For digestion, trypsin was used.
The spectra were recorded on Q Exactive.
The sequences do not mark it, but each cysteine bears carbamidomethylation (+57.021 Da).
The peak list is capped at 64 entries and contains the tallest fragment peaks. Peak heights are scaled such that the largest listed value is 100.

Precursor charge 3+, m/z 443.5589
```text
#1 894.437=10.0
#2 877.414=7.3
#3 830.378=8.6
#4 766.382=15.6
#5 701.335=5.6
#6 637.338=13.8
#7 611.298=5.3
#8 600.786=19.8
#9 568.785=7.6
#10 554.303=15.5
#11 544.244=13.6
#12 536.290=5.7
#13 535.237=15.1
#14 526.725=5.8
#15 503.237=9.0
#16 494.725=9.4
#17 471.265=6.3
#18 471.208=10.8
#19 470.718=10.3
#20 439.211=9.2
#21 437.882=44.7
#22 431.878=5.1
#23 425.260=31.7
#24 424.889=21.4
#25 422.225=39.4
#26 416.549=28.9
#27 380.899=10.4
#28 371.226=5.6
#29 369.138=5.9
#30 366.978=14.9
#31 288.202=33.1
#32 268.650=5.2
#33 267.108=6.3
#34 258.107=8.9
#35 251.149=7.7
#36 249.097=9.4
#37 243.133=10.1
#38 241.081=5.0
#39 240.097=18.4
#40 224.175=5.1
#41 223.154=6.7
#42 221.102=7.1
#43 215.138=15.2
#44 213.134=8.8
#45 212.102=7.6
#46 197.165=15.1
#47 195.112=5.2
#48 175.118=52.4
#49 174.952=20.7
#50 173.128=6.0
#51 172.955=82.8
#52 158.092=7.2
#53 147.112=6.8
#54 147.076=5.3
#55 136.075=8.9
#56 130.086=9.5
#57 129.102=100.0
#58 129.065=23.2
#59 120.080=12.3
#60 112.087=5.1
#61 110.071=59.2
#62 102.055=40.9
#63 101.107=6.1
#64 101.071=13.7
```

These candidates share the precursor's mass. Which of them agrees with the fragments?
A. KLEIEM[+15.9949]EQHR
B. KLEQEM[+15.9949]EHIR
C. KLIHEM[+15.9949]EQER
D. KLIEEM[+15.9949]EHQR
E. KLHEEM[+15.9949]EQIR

B, i.e. KLEQEM[+15.9949]EHIR.

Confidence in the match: 0.99
Assignments: 101.071 is imm Q, 101.107 is a1+, 102.055 is imm E, 110.071 is imm H, 112.087 is imm R-NH3, 158.092 is y1-NH3+, 175.118 is y1+, 213.134 is y3++, 224.175 is b2-H2O+, 268.650 is y4-H2O++, 288.202 is y2+, 371.226 is b3+, 422.225 is precursor-CH4SO+++, 425.260 is y3+, 437.882 is precursor-NH3+++, 470.718 is y7-H2O++, 471.208 is y7-NH3++, 535.237 is y8-H2O++, 536.290 is y4-H2O+, 544.244 is y8++, 554.303 is y4+, 568.785 is y9-CH4SO++, 600.786 is y9++, 611.298 is b5-NH3+, 637.338 is y5-CH4SO+, 701.335 is y5+, 766.382 is y6-CH4SO+, 830.378 is y6+, 894.437 is y7-CH4SO+